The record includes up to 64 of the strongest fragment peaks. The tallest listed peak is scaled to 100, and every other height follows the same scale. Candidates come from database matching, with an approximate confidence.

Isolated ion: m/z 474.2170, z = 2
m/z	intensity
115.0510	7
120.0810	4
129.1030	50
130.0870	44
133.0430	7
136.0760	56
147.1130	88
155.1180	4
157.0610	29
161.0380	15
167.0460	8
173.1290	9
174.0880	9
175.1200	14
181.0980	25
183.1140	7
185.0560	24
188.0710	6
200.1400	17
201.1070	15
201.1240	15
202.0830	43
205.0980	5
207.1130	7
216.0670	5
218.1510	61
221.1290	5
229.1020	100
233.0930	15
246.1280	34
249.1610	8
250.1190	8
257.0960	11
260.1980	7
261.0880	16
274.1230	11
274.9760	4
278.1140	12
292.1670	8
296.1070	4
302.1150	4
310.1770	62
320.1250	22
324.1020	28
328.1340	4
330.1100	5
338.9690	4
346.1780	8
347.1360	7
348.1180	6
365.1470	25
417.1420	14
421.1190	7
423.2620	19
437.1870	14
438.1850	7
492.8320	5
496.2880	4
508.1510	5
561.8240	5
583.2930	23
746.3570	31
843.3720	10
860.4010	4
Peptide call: SNYC(+57.02)IYK - 99%
Modifications: carbamidomethylation on C4 | Calculated mass: 946.4219 Da | Mass error: -2.5 ppm | Explained intensity: 47% | Source protein: Uncharacterized protein (MGAL_10B087221, A0A8B6CZF3) | Protein positions: 1712-1718
Assigned peaks:
115.0510	7	n/a
120.0810	4	n/a
129.1030	50	y1-H2O
130.0870	44	y1-NH3
133.0430	7	imm(C(cam))
136.0760	56	imm(Y)
147.1130	88	y1
155.1180	4	n/a
157.0610	29	n/a
161.0380	15	n/a
167.0460	8	n/a
173.1290	9	n/a
174.0880	9	a2
175.1200	14	n/a
181.0980	25	n/a
183.1140	7	n/a
185.0560	24	b2-NH3
188.0710	6	n/a
200.1400	17	n/a
201.1070	15	n/a
201.1240	15	n/a
202.0830	43	b2
205.0980	5	n/a
207.1130	7	n/a
216.0670	5	n/a
218.1510	61	n/a
221.1290	5	n/a
229.1020	100	n/a
233.0930	15	n/a
246.1280	34	n/a
249.1610	8	n/a
250.1190	8	n/a
257.0960	11	n/a
260.1980	7	n/a
261.0880	16	n/a
274.1230	11	n/a
274.9760	4	n/a
278.1140	12	n/a
292.1670	8	y2-H2O
296.1070	4	n/a
302.1150	4	n/a
310.1770	62	y2
320.1250	22	n/a
324.1020	28	n/a
328.1340	4	n/a
330.1100	5	n/a
338.9690	4	n/a
346.1780	8	n/a
347.1360	7	b3-H2O
348.1180	6	b3-NH3
365.1470	25	b3
417.1420	14	n/a
421.1190	7	n/a
423.2620	19	y3
437.1870	14	internal YC(+57.02)I
438.1850	7	n/a
492.8320	5	n/a
496.2880	4	n/a
508.1510	5	b4-NH3
561.8240	5	n/a
583.2930	23	y4
746.3570	31	y5
843.3720	10	y6-NH3
860.4010	4	y6

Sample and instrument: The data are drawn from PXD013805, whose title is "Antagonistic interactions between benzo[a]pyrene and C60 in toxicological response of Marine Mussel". Species sampled: Mytilus galloprovincialis. The sample: material: digestive gland. Proteolysis was carried out with trypsin. Mass spectrometer: LTQ Orbitrap Velos.